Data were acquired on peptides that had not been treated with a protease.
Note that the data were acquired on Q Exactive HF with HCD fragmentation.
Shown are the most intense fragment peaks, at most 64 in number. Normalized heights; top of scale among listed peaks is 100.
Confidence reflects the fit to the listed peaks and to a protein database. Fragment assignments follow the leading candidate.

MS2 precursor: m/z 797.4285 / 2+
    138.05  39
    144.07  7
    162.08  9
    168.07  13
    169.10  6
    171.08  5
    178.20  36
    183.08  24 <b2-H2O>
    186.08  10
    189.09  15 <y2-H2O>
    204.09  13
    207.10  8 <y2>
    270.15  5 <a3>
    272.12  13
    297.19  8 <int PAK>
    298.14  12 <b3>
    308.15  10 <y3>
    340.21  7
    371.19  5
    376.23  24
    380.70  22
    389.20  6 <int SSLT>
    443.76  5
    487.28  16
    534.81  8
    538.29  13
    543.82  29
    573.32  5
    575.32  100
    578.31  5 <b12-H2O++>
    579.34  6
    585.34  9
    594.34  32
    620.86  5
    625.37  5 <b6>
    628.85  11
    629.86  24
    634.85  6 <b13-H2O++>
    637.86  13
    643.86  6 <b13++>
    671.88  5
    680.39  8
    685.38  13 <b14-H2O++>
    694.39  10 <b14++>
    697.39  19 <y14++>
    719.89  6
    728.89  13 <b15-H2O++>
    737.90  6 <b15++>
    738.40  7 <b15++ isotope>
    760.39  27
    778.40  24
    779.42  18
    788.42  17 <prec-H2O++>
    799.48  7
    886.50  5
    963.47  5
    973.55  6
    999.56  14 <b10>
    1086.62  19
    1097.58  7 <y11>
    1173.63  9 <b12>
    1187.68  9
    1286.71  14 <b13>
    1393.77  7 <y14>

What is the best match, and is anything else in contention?
[Acetyl]-SAPAKKGGFLSSLTST, 99%

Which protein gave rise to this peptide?
Oxysterol-binding protein (LOC112294598, A9T0Z3), residues 2 to 17.

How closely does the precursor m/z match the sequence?
The deviation from the calculated m/z of 797.4278 is +0.9 ppm.

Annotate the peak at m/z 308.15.
The m/z 308.15 peak is y3, meaning the last 3 residues (TST), charge 1+.

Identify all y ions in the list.
y2, y3, y11 and y14.